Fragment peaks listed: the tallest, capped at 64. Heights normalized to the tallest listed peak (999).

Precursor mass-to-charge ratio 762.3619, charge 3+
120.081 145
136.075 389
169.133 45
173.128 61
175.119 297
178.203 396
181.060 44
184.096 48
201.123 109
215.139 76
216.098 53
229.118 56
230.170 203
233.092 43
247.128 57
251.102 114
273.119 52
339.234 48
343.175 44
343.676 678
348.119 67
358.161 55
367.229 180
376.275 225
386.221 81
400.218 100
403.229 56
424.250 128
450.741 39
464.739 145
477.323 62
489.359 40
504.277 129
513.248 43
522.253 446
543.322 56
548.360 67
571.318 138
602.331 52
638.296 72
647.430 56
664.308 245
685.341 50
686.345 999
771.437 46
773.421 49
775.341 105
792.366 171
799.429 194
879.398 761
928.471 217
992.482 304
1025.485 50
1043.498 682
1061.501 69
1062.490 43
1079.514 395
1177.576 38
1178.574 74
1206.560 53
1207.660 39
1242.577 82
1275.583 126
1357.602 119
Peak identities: b4+ 686.345, y7+ 879.398, b7+ 1043.498, b4++ 343.676, b7++ 522.253, y9+ 1079.514, immonium Y 136.075, y8+ 992.482, y1+ 175.119, y5+ 664.308, b6+ 928.471, whole tag 230.170, b5+ 799.429, b1+ 367.229, y6+ 792.366, immonium F 120.081, b6++ 464.739, b3+ 571.318, y4+ 504.277, b2+ 424.250, b9-H2O+ 1275.583, y11+ 1357.602, YS internal 251.102, SL internal 201.123, y6-NH3+ 775.341, b5++ 400.218, y10+ 1242.577, TL internal 215.139, a8+ 1178.574, b9-H2O++ 638.296, y9-H2O+ 1061.501, SL-CO internal 173.128, y3+ 403.229, a3+ 543.322, DL internal 229.118, DLE internal 358.161, b8+ 1206.560, SQ internal 216.098, y2-NH3+ 273.119, b7-H2O+ 1025.485, a1+ 339.234, a5+ 771.437, YS-H2O internal 233.092, y9-NH3+ 1062.490, b7-H2O++ 513.248
Ranked matches:
* [TMT6plex]-HGFDLEDYSLSQC[Carbamidomethyl]TLDR - confident, 99%
PTMs: a TMT 6/10/11-plex tag on the N-terminus and carbamidomethylation on C13
Intensity explained: 85%
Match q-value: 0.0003
Protein's organism: Mus musculus
Measured neutral mass: 2284.064 Da
Stretches of unproven order: L15-D16

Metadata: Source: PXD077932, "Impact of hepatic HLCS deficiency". Species: Mus musculus. Experimental condition: run type: fraction series; material: liver; genotype: Hlcs floxed; time: 24 h fasted; tmt mix: eGFP-injected control and iCre-injected Hlcs liver knockout; fraction: 16. Peptides were generated by digestion with trypsin. Instrument = Orbitrap Fusion Lumos; fragmentation = HCD.